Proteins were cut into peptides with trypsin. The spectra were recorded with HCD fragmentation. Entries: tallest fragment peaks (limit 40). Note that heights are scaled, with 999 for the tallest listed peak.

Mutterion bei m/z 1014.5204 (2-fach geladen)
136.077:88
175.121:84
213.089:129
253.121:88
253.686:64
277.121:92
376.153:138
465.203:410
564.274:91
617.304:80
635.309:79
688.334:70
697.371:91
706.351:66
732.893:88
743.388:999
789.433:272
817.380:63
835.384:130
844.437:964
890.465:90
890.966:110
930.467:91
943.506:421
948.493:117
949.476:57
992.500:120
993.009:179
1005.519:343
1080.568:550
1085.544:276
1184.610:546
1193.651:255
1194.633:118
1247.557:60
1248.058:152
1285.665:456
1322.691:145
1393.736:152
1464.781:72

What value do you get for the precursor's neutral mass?
Neutral mass = 2 × (m/z − 1.00728) = 2027.026 Da.

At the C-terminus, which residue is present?
It is arginine (R).

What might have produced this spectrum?
TFSDLAAQ[Deamidated]LHVTPGSAQQR, almost certain

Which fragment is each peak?
743.388 [y(7)+], 844.437 [y(8)+], 1080.568 [y(10)+], 1184.610 [b(11)+], 1285.665 [b(12)+], 943.506 [y(9)+], 1005.519 [precursor-H2O++], 1085.544 [b(10)+], 789.433 [y(15)++], 1193.651 [y(11)+], 1393.736 [y(13)+], 1322.691 [y(12)+], 890.966 [y(17)++ isotope], 564.274 [b(5)+], 697.371 [y(13)++], 930.467 [b(9)-H2O+], 890.465 [y(17)++], 732.893 [y(14)++], 175.121 [y(1)+], 617.304 [b(6)-H2O+], 635.309 [b(6)+], 1464.781 [y(14)+], 688.334 [b(7)-H2O+], 706.351 [b(7)+], 817.380 [b(8)-H2O+]

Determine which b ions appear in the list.
b5, b6, b7, b10, b11 and b12.

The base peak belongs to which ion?
Peak at m/z 743.388, assigned y(7)+: the last 7 residues (PGSAQQR), charge 1+.

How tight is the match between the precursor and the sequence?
+9.4 ppm, based on a calculated m/z of 1014.5109.

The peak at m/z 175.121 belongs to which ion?
m/z 175.121 is assigned as y(1)+, that is, the last residue (R), charge 1+.